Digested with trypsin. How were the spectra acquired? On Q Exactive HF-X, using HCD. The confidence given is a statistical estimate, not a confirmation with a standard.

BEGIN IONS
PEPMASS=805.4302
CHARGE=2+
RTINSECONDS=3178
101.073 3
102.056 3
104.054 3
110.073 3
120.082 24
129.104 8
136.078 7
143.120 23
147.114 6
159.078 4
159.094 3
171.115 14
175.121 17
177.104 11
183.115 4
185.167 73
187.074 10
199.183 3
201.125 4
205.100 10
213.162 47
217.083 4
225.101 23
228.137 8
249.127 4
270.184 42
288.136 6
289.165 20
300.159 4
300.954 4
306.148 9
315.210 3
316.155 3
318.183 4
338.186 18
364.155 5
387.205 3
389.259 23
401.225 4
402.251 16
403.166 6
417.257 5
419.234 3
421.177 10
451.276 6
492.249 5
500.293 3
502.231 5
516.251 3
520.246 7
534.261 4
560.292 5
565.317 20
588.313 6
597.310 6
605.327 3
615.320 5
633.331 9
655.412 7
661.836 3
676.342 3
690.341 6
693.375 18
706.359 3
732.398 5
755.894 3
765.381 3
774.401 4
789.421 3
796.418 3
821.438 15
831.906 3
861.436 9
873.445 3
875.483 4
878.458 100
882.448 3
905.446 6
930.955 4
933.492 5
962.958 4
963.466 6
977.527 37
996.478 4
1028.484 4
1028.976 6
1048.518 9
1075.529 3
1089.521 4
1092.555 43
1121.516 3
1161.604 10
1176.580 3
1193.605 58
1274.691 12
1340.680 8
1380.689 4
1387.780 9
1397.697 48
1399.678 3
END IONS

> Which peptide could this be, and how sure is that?
VLGFTDVGQQYLNR
Estimated confidence: very strong
Could also be: nothing close

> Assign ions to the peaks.
Q immonium = 101.073, F immonium = 120.082, Y immonium = 136.078, internal LG-CO = 143.120, internal LG = 171.115, y_1 = 175.121, internal GF-CO = 177.104, a_2 = 185.167, internal GF = 205.100, b_2 = 213.162, internal TD = 217.083, internal LN = 228.137, internal FT = 249.127, b_3 = 270.184, internal GFT-H2O = 288.136, y_2 = 289.165, internal GFT = 306.148, internal TDV = 316.155, internal LGF = 318.183, internal FTD = 364.155, a_4 = 389.259, y_3 = 402.251, b_4 = 417.257, internal LGFT = 419.234, internal GFTD = 421.177, b_5-H2O = 500.293, y_4 = 565.317, y_10 2+ = 597.310, b_6-H2O = 615.320, b_6 = 633.331, y_11-H2O 2+ = 661.836, y_12-H2O 2+ = 690.341, y_5 = 693.375, b_7 = 732.398, y_13 2+ = 755.894, b_8 = 789.421, prec-H2O 2+ = 796.418, y_6 = 821.438, y_7-NH3 = 861.436, y_7 = 878.458, y_8 = 977.527, y_9-NH3 = 1075.529, y_9 = 1092.555, y_10-NH3 = 1176.580, y_10 = 1193.605, y_11 = 1340.680, y_12 = 1397.697

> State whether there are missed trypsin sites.
There are none.

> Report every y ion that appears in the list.
y1, y2, y3, y4, y5, y6, y7, y8, y9, y10, y11, y12 and y13.

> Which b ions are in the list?
b2, b3, b4, b6, b7 and b8.

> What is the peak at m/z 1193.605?
m/z 1193.605 is identified as y_10, representing the last 10 residues (TDVGQQYLNR), charge 1+.